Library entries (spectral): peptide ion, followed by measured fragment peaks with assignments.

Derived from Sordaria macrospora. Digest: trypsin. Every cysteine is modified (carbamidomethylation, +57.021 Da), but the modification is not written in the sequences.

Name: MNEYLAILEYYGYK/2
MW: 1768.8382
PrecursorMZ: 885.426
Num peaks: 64
129.10 12 y1-H2O
136.08 35 imm(Y)
143.12 6
147.11 12 y1
175.12 6
185.13 5 int LA
201.07 9
216.10 6 int NE-CO
218.10 6 a2
226.08 7 int NE-H2O
228.13 8
229.06 17 b2-NH3
243.13 7 int LE
244.09 32 int NE
246.09 71 b2
249.16 6 int YL-CO
265.12 7 int EY-CO
277.15 10 int YL
285.16 8
293.11 11 int EY
298.21 6 int LAI
299.17 6
310.18 10 y2
347.14 7 a3
348.19 9 int YLA
358.11 13 b3-NH3
367.20 36 y3
375.13 95 b3
384.15 5 int YYG
388.19 11 int EYL-H2O
389.14 5 int NEY-H2O
390.13 6
406.20 12 int EYL
407.15 39 int NEY
427.26 6 int AILE
469.28 13
477.23 6 int EYLA
493.17 27
503.21 7
510.20 7 a4
520.24 11 int NEYL
521.17 15 b4-NH3
530.26 47 y4
538.19 17 b4
574.25 11
590.32 6
591.29 14
606.26 10
651.29 5 b5
693.32 50 y5
705.29 5 b6-NH3
722.31 12 b6
729.46 6
822.37 39 y6
935.45 96 y7
1048.53 59 y8
1073.11 5
1119.57 100 y9
1232.66 59 y10
1395.71 10 y11
1396.73 41
1447.80 16
1525.77 20
1639.79 7
P(correct): 0.99

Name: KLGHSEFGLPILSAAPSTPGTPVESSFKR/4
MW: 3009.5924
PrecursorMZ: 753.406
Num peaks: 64
221.13 8
238.12 3 int APS-H2O
242.11 3
249.12 3
256.13 3 int APS
268.13 11 int PST-H2O
270.11 9
286.14 4 int PST
288.12 11
324.23 3 int LPI
338.18 2
339.16 3
364.15 3 int SEF
393.25 3
417.18 3
439.23 7
523.25 2
554.25 7
624.34 7 y5
651.77 2
655.30 17
728.33 3
841.39 18
852.46 2 y7
856.43 5 b8
941.53 6
949.51 48 y8
951.50 4 b9-H2O
953.48 5
956.41 18
969.51 51 b9
1032.55 4 y9-H2O
1037.57 3
1038.57 5 a10
1050.56 5 y9
1066.55 30 b10
1071.44 40
1107.57 8 y10
1151.66 5 a11
1179.65 31 b11
1186.63 8 y11-H2O
1204.63 100 y11
1206.62 2
1215.67 2
1218.50 20
1287.67 10 y12-H2O
1292.74 14 b12
1305.68 13 y12
1319.54 5
1361.76 11 b13-H2O
1379.77 6 b13
1392.71 6 y13
1393.69 2
1432.79 9 b14-H2O
1450.80 6 b14
1453.74 5
1471.76 7 y14-H2O
1489.76 79 y14
1521.82 5
1521.85 6 b15
1560.80 16 y15
1631.83 4 y16
1718.87 11 y17
1831.95 8 y18
P(correct): 0.99

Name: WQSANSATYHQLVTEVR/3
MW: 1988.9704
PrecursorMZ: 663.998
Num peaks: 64
159.09 100 imm(W)
169.06 4
170.06 87
173.13 6
175.12 17 y1
181.06 4
186.09 8 int AN
196.90 9
204.11 27
212.10 4
215.12 8
217.10 6
219.15 6
223.11 6
232.14 14
235.11 14
263.10 13
274.19 33 y2
298.12 33 b2-NH3
301.84 4
315.15 15 b2
347.16 14
373.17 13
473.21 4 b4
484.76 4
503.23 30
504.28 24 y4
509.23 11
533.24 11
559.34 4
603.34 28 y5
680.31 4
698.70 4
702.86 9
716.43 34 y6
745.44 8
765.40 5
774.41 4
794.36 9
795.40 10
823.32 6
827.46 4 y7-NH3
838.42 20 y15(2+)
838.92 56
844.49 53 y7
881.43 5
892.47 11
894.44 20
908.39 5
968.52 24
969.51 13
981.55 67 y8
988.42 4
1005.45 25
1080.46 4
1081.44 10
1144.61 19 y9
1245.63 12
1246.65 23
1317.68 9
1325.69 13
1517.76 19 y13
1658.82 17 y15-NH3
1786.88 45 y16-NH3
P(correct): 0.99

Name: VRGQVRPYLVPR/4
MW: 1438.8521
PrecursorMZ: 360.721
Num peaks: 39
112.09 3 imm(R-NH3)
115.09 2
116.07 2
120.08 3 b2-NH3(2+)
129.10 5
136.08 4 imm(Y)
136.59 3 y2(2+)
140.08 3
147.11 1
158.09 4 y1-NH3
173.13 1
175.12 34 y1
197.75 1
201.12 2
233.13 2
239.15 3 b2-NH3
246.16 3
247.11 1
254.16 3 y2-H2O
255.15 7 y2-NH3
256.18 2 b2
272.17 84 y2
310.19 1
312.18 2
348.72 4 b6(2+)
371.24 10 y3
397.24 3 b7(2+)
460.25 1
478.28 1
484.33 2 y4
512.81 2
652.37 2
679.40 3 b6-NH3
786.46 2
928.55 37
939.51 3
956.53 63
1041.63 100 a9
1069.63 53 b9
P(correct): 0.99

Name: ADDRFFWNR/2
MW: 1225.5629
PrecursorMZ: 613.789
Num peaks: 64
86.09 23
87.10 2
101.07 2
110.07 9
112.09 4 imm(R-NH3)
115.09 4
120.08 11 imm(F)
129.10 16
130.09 2
136.08 10
147.11 3
158.09 4 y1-NH3
175.12 18 y1
185.16 4
187.07 3 b2
196.59 4
201.12 5
216.14 2
229.12 4
230.08 2
255.11 7
259.14 4
272.13 5 y2-NH3
289.16 3 y2
317.18 8
420.22 2
441.17 2 b4-NH3
454.73 4 y6-NH3(2+)
458.20 4
463.24 33 y6(2+)
475.24 7 y3
477.24 25
487.25 3
512.24 7
520.76 100 y7(2+)
526.28 5
566.27 4 int DRFF
575.82 3
576.31 20
577.32 2
605.27 9
622.31 11 y4
671.38 2
689.39 15
709.36 2
724.34 3 a6
741.90 2
749.36 2
752.34 10 b6
769.38 16 y5
788.46 13
805.95 3
806.46 3
808.43 3
863.45 5
866.40 6
901.55 5
910.41 2
937.47 13
938.43 5
1023.47 2 y7-NH3
1030.58 6
1052.45 5 b8
1168.64 2
P(correct): 0.99